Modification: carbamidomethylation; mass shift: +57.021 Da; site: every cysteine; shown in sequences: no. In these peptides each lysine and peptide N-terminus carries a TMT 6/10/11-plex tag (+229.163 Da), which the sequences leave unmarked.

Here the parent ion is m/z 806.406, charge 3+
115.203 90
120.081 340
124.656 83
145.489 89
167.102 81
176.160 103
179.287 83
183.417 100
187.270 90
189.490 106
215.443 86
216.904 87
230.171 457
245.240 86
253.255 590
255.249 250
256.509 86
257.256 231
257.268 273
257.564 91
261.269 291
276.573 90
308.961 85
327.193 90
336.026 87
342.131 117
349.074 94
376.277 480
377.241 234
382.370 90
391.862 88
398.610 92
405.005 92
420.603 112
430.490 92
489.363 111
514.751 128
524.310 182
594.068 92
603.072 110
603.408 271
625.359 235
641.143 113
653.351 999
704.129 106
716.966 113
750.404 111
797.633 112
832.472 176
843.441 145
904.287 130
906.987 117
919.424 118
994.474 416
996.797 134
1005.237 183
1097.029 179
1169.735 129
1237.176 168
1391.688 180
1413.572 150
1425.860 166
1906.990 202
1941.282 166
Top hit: FFEPEDSFDEINDNIK (confidence 0.90)
Molecular formula: C104[13C]8H163N21[15N]2O36
Calculated mass: 2416.1840 Da
Matched intensity: 38%
Bonds covered: 9 of 15
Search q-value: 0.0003
Precursor neutral mass: 2416.196 Da
Order taken from the database: E5-D6, S7-I11, N12-D13
Fragment matches:
| m/z | ion |
|---|---|
| 120.081 | immonium F |
| 230.171 | cleaved tag |
| 342.131 | internal PED |
| 376.277 | y_1+ |
| 377.241 | b_1+ |
| 489.363 | y_2+ |
| 524.310 | b_2+ |
| 603.408 | y_3+ |
| 625.359 | a_3+ |
| 653.351 | b_3+ |
| 750.404 | b_4+ |
| 832.472 | y_5+ |
| 994.474 | b_6+ |

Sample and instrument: Species sampled: Mytilus galloprovincialis. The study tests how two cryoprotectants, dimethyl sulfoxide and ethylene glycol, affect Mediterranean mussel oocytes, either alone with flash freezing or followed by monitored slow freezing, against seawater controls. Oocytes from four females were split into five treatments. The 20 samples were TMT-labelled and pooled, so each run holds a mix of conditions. The sample: material: oocytes; multiplexed conditions: seawater control, DMSO 1.5 M, ethylene glycol 1.5 M, each cryoprotectant with flash freezing or monitored slow freezing; fraction: 3. The digest was prepared with trypsin. MS instrument: LTQ Orbitrap Elite.